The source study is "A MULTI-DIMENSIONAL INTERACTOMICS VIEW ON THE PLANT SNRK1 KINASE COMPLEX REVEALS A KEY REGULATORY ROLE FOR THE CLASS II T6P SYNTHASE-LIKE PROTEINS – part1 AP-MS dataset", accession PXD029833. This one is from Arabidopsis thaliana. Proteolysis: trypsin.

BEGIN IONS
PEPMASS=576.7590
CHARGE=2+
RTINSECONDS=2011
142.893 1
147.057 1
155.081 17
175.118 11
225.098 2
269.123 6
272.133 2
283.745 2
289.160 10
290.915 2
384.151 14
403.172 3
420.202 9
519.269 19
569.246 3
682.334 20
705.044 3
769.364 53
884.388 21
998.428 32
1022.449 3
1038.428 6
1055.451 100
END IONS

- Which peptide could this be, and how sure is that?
  PGNDSYVNMR
Estimated probability: 0.95

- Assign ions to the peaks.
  [(155.081, "b_2"), (175.118, "y_1"), (269.123, "b_3"), (384.151, "b_4"), (403.172, "y_3-NH3"), (420.202, "y_3"), (519.269, "y_4"), (682.334, "y_5"), (769.364, "y_6"), (884.388, "y_7"), (998.428, "y_8"), (1038.428, "y_9-NH3"), (1055.451, "y_9")]

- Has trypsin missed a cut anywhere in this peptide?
  No, none.

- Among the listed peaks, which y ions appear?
  y1, y3, y4, y5, y6, y7, y8 and y9.

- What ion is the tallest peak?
  m/z 1055.451: y_9, the last 9 residues (GNDSYVNMR), charge 1+.

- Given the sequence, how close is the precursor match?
  With a calculated m/z of 576.7588, the error comes to +0.4 ppm.